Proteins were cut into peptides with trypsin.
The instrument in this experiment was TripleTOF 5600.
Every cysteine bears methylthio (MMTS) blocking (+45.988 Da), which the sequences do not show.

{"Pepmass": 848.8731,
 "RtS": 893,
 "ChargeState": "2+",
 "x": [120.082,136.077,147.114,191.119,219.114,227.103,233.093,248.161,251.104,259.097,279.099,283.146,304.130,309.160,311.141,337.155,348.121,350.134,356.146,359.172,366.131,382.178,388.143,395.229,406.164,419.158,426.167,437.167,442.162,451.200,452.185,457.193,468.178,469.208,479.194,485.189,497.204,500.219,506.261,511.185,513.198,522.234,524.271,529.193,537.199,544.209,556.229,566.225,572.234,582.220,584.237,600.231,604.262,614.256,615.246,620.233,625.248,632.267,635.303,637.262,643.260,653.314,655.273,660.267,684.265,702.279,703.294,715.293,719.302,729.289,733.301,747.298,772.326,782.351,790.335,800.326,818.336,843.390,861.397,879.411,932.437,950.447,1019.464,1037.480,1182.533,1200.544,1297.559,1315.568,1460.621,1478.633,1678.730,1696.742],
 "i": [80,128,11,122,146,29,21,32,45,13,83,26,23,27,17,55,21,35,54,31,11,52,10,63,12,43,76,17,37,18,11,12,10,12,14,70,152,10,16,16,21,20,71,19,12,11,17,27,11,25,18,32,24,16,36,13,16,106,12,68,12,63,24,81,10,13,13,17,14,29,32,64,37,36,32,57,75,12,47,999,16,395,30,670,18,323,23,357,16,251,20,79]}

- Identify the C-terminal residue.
  The residue is lysine (K).

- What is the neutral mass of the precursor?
  1695.732 Da, i.e. (m/z − 1.00728) × 2.

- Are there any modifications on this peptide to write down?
  Negative.

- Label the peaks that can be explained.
  y1+ +K at 147.114, y2+ +T at 248.161, y3+ +F at 395.229, y4+ +E at 524.271, y5+ +E at 653.314, y6+ +E at 782.351, y7+ +P at 879.411, y8+ +A at 950.447, y9+ +S at 1037.480, y10+ +Y at 1200.544, y11+ +D at 1315.568, y12+ +Y at 1478.633, b2+ +AF at 219.114, b3+ +Y at 382.178, b4+ +D at 497.204, b5+ +Y at 660.267, b6+ +S at 747.298, b7+ +A at 818.336, y4-H2O+ at 506.261, y5-H2O+ at 635.303, y7-H2O+ at 861.397, y8-H2O+ at 932.437, y9-H2O+ at 1019.464, y10-H2O+ at 1182.533, y11-H2O+ at 1297.559, y12-H2O+ at 1460.621, b4-H2O+ at 479.194, b6-H2O+ at 729.289, b7-H2O+ at 800.326, a2+ at 191.119, a4+ at 469.208, a6+ at 719.302, p+ at 1696.742, int PE at 227.103, int YS-H2O at 233.093, int YS at 251.104, int YD at 279.099, int FY-CO at 283.146, int FY at 311.141, int DYS-H2O at 348.121, int PEE at 356.146, int DYS at 366.131, int EEF at 406.164, int FYD at 426.167, int DYSA at 437.167, int YDY at 442.162, int PEEE at 485.189, int YDYS at 529.193, int PEEEFT at 733.301, F immonium at 120.082, Y immonium at 136.077

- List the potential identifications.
  - AFYDYSAPEEEFTK (confidence 99%)

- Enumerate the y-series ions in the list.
  y1, y2, y3, y4, y5, y6, y7, y8, y9, y10, y11 and y12.

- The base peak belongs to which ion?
  The identity of the m/z 879.411 peak is y7+: the last 7 residues (PEEEFTK), charge 1+.

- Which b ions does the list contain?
  b2, b3, b4, b5, b6 and b7.

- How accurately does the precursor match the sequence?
  Taking 848.8725 as the calculated m/z, the error equals +0.7 ppm.